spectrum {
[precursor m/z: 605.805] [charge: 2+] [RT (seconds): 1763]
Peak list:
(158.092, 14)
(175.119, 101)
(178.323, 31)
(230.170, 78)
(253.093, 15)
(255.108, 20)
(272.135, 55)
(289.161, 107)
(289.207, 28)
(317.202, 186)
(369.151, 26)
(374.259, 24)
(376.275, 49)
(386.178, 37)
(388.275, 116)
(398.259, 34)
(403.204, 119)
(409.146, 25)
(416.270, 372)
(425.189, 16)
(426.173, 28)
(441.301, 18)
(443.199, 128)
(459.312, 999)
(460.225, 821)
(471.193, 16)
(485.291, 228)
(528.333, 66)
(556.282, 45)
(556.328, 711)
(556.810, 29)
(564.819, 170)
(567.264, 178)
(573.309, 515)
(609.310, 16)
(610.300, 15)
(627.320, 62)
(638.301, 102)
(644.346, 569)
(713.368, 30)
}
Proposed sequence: [+229.1629]-SVC[+47.9847]ALGNNR (probable, 90%)
Modifications: a TMT 6/10/11-plex tag on the N-terminus and trioxidation on C3 | Explained intensity: 59% | Protein match: Ryanodine receptor 1 (Ryr1, E9PZQ0) | Location: 1673-1681 | Neutral mass: 1209.595 Da | Residues whose order the peaks leave open: none
Ions assigned: 175.12 = y1 | 289.16 = y2 | 403.20 = y3 | 460.23 = y4 | 573.31 = y5 | 644.35 = y6 | 317.20 = b1 | 416.27 = b2 | 567.26 = b3 | 638.30 = b4 | 158.09 = y1-NH3 | 272.14 = y2-NH3 | 386.18 = y3-NH3 | 443.20 = y4-NH3 | 556.28 = y5-NH3 | 627.32 = y6-NH3 | 398.26 = b2-H2O | 289.21 = a1 | 388.28 = a2 | 230.17 = cleaved tag

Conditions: The sample was sourced from Mus musculus. The sample: strain: C57BL/6J; material: quadriceps muscle; extract: TiO2 phosphopeptide enrichment (acetyl-lysine flow-through); sex: female; mixed groups: young, aged, aged + Corylin, pooled reference. Protease: trypsin. Acquisition instrument: Orbitrap Fusion Lumos.